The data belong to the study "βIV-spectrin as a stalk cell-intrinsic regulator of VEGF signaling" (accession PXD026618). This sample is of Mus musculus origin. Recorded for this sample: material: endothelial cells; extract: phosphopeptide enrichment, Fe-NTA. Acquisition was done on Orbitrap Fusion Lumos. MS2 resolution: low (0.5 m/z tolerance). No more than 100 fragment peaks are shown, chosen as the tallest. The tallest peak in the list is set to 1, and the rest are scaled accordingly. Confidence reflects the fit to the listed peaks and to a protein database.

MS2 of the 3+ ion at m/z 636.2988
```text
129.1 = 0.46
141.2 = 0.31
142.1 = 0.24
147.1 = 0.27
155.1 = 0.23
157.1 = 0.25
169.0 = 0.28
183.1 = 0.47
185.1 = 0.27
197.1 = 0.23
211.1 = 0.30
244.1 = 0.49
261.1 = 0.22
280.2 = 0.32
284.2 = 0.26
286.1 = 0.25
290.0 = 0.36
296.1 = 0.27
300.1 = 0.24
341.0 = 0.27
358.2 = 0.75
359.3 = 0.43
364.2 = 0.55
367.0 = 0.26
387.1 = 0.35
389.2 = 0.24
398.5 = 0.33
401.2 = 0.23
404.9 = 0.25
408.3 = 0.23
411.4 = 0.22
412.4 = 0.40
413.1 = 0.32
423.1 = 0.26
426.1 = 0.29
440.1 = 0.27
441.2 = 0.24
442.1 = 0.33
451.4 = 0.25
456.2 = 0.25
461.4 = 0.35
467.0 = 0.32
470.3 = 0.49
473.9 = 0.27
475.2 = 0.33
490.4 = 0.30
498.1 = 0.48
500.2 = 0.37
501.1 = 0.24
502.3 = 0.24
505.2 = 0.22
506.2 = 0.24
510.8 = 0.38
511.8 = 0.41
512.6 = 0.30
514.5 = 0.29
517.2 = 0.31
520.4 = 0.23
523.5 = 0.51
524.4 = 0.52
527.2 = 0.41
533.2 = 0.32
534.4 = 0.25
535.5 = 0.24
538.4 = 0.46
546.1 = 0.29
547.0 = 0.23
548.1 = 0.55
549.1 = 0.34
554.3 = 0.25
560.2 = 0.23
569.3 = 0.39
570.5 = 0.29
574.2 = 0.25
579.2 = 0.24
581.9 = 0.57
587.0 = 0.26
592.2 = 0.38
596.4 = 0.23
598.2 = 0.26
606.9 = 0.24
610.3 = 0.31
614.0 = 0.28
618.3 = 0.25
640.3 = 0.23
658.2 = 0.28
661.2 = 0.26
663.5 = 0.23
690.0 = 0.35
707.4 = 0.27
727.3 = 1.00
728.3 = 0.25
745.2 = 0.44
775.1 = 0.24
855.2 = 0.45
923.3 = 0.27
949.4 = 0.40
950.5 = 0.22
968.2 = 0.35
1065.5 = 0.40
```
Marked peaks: 147.1 = y1, 261.1 = y2, 358.2 = y3, 640.3 = y5, 855.2 = y7, 1065.5 = y9, 533.2 = y9++, 581.9 = y10++, 211.1 = b2, 413.1 = b4, 500.2 = b5, 745.2 = b8, 470.3 = b10++, 527.2 = b11++, 129.1 = y1-H2O, 280.2 = b3-H2O, 569.3 = b6-H2O, 727.3 = b8-H2O, 461.4 = b10-H2O++, 183.1 = a2, 728.3 = b8-H2O iso1
Ranked matches:
1. LPSDSSASPPLSQTT[Phospho]PNK (0.75)
2. LPSDSSASPPLSQT[Phospho]TPNK (0.15)
3. LPSDSSASPPLS[Phospho]QTTPNK (0.10)
Source protein: Protein phosphatase EYA3 (Eya3, P97480); Precursor neutral mass: 1905.875 Da